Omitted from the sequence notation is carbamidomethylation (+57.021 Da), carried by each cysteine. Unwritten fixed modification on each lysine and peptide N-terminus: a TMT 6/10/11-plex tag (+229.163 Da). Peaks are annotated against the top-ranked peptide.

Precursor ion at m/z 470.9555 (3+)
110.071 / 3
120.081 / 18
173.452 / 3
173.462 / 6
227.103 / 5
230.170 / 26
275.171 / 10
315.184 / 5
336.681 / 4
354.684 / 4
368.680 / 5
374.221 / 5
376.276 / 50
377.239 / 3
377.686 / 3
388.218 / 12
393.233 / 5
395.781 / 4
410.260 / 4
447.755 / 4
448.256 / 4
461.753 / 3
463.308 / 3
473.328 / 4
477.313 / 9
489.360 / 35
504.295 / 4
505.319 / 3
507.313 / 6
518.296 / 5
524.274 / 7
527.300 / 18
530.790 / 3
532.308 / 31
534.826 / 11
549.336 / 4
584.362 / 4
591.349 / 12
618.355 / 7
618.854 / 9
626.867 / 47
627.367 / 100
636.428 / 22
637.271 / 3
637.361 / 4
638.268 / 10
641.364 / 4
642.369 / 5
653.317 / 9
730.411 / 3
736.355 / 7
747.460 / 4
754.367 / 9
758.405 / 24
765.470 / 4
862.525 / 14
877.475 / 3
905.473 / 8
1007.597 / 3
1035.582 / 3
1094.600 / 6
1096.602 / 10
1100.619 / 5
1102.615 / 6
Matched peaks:
120.081 → immonium F
230.170 → intact tag
275.171 → b2 2+
315.184 → b3-NH3 2+
376.276 → y1
388.218 → b4 2+
393.233 → b1
461.753 → b5 2+
489.360 → y2
518.296 → b6 2+
532.308 → b2-NH3
549.336 → b2
636.428 → y3
747.460 → y4-H2O
758.405 → b4-NH3
765.470 → y4
862.525 → y5
905.473 → b5-NH3
1035.582 → b6
Best candidate: YRPEFLK [99%]
Modifications: only the fixed ones
Calculated mass: 1409.8437 Da
Matched intensity: 42%
Bond coverage: 6 of 6
Protein match: Sedoheptulokinase (SHPK, Q9UHJ6)
Position in protein: 164-170
Measured neutral mass: 1409.845 Da
Residues the ladder does not order: none

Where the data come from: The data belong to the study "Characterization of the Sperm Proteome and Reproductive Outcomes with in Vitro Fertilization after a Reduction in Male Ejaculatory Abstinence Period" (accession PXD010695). Species of origin: Homo sapiens. Experimental condition: material: sperm from semen; clinical group: normal. Digestion of the proteins employed trypsin. Tandem mass spectra were obtained on Orbitrap Fusion by means of HCD fragmentation.